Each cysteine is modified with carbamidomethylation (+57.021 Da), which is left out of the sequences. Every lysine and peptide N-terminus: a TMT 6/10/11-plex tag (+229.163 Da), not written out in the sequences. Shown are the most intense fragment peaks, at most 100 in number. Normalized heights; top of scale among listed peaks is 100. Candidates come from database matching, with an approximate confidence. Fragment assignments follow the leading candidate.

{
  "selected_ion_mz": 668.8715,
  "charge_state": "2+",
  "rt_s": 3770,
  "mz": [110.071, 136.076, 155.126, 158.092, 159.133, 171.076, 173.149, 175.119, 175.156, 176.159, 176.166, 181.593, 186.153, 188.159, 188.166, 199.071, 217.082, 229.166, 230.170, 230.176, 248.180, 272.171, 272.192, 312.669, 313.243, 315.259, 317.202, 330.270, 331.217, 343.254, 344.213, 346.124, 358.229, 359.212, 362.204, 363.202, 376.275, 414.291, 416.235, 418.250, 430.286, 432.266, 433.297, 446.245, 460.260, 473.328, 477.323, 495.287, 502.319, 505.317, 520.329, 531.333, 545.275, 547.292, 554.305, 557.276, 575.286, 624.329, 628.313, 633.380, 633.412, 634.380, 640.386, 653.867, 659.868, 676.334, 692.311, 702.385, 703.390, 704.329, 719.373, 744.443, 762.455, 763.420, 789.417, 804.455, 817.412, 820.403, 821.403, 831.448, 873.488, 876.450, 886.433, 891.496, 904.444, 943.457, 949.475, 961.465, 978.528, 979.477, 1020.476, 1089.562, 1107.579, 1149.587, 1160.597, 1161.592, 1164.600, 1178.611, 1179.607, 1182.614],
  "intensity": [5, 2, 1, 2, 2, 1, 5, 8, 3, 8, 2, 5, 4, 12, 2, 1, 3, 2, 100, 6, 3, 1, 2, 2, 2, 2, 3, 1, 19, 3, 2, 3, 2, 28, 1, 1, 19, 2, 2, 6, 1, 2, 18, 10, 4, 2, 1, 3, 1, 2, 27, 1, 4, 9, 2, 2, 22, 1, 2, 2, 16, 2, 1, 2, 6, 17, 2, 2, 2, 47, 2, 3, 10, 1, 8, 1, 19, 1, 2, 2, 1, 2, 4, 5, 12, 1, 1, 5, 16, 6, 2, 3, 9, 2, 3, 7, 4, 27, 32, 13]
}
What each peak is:
internal SE-H2O	199.071
internal SE	217.082
intact tag	230.170
a1	331.217
internal SEE	346.124
b1	359.212
y1	376.275
a2	418.250
y2	433.297
b2	446.245
y3-H2O	502.319
y3	520.329
a3	547.292
b3-H2O	557.276
b3	575.286
y4	633.412
p-H2O²⁺	659.868
a4	676.334
b4	704.329
y5-H2O	744.443
y5	762.455
a5	789.417
b5	817.412
y6-H2O	873.488
a6	876.450
b6-H2O	886.433
y6	891.496
b6	904.444
b7-H2O	943.457
b7	961.465
y7	978.528
What it could be:
  ESEELSGK | firm
Formula: C51[13C]8H99N11[15N]2O21
Calculated monoisotopic mass: 1335.7288 Da
Error: -0.2 ppm
Explained intensity: 63%
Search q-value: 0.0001
Precursor neutral mass: 1335.728 Da
Residues the ladder does not order: none

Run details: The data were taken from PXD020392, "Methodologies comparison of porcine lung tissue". Taxonomy: Sus scrofa domesticus. Sample conditions: material: lung tissue; tmt mix: control and hydrogen sulfide inhalation lung samples; fraction: fraction 4. Proteins were digested with trypsin. Setup: Orbitrap Fusion Lumos, HCD.